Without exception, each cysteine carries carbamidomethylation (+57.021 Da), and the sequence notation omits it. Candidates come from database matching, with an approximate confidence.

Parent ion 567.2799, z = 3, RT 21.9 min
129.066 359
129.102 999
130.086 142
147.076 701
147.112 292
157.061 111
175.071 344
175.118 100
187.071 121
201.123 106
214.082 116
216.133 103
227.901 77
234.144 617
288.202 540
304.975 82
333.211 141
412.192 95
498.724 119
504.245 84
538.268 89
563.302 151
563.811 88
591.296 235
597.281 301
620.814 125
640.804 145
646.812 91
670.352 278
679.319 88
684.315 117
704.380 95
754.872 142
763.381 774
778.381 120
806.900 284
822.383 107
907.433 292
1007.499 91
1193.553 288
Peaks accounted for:
- 129.102: y1-H2O
- 130.086: y1-NH3
- 147.076: a2
- 147.112: y1
- 157.061: b2-H2O
- 175.071: b2
- 187.071: internal-GQ[Deamidated]
- 214.082: b3-H2O
- 216.133: y2-H2O
- 234.144: y2
- 333.211: y3
- 498.724: b9(2+)
- 538.268: y14(3+)
- 563.302: y9(2+)
- 591.296: y5
- 620.814: y10(2+)
- 670.352: y11(2+)
- 684.315: b12(2+)
- 704.380: y6
- 754.872: y13-NH3(2+)
- 763.381: y13(2+)
- 806.900: y14(2+)
Match: SSGQ[Deamidated]VDRHQIEEVSK
Match confidence: 98%
Alternatives: none found
PTMs: deamidation on Q4
Elemental formula: C69H114N22O28
Error: +0.3 ppm
Intensity explained: 67%
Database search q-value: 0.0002
Organism: Dreissena polymorpha
Observed mass: 1698.818 Da
Residues the ladder does not order: G3-Q4, R7-Q9

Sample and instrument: The sample is from Dreissena polymorpha. The peptides result from digestion with trypsin. Instrument used: Q Exactive HF.